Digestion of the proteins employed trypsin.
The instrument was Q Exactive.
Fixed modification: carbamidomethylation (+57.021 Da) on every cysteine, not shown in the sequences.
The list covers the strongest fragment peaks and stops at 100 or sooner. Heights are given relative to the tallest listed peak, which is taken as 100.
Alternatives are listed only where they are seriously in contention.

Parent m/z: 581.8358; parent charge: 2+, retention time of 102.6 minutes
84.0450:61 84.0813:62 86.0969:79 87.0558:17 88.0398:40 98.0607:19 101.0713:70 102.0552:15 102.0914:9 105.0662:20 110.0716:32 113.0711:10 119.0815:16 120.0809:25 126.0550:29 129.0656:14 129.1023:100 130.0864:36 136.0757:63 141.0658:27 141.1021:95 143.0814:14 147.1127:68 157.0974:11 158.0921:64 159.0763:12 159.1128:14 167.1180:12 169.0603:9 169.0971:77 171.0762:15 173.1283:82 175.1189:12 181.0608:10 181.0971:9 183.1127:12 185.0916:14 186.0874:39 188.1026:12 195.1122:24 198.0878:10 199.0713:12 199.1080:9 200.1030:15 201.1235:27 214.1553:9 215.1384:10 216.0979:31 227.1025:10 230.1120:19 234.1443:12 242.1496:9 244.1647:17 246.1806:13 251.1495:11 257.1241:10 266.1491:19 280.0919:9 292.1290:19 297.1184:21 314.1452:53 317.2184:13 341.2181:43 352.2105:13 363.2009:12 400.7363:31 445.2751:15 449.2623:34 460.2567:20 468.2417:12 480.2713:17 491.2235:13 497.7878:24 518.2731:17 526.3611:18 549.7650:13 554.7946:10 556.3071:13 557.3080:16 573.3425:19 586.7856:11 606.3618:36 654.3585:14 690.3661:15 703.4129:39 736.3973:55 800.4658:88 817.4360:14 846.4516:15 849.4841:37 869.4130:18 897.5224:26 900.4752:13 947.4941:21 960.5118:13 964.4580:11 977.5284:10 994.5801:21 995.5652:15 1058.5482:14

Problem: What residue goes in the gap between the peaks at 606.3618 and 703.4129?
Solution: The residue mass of proline (P) is 97.0528, which matches the gap of 97.0511.

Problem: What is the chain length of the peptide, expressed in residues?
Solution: 12 residues in total.

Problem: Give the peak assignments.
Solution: {"y1 +K": 147.1127, "y2 +P": 244.1647, "y3 +P": 341.2181, "y6 +PPA": 606.3618, "y7 +P": 703.4129, "y7^2": 352.2105, "y8 +P": 800.4658, "y8^2": 400.7363, "y9 +P": 897.5224, "y9^2": 449.2623, "y10 +P": 994.5801, "y10^2": 497.7878, "b2 +AP": 169.0971, "b3 +P": 266.1491, "b4 +P": 363.2009, "b5 +P": 460.2567, "b6 +P": 557.3080, "b7 +P": 654.3585, "y1-H2O": 129.1023, "y1-NH3": 130.0864, "a2": 141.1021, "Imm-K-NH3": 84.0813}

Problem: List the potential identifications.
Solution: APPPPPPPAPPK (high)
Likely co-fragmented peptide: NAQLYQQAVK/2 at m/z 581.81, with b2 186.0874, y2 246.1806, b3 314.1452, y3 317.2184, y4 445.2751, y6 736.3973, y7 849.4841